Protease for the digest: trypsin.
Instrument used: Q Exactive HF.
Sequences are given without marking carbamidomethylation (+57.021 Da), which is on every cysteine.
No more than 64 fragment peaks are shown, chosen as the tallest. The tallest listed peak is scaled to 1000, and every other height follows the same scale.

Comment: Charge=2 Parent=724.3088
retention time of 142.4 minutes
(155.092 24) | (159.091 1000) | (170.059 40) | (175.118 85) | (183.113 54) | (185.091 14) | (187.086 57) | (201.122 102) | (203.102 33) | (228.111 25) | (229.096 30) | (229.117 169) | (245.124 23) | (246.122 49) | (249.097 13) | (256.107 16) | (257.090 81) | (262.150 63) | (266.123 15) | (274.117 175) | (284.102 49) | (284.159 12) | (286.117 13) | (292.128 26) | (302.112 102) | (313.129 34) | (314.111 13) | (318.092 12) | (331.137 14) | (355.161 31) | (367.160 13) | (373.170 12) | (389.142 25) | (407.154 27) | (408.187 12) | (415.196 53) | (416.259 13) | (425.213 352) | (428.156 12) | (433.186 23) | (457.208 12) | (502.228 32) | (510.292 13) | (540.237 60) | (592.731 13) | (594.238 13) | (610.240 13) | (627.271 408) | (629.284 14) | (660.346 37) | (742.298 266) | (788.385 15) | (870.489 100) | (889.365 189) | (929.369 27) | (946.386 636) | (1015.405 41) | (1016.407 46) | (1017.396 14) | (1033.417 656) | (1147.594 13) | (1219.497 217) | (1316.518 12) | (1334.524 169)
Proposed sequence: none found
Observed mass: 1446.603 Da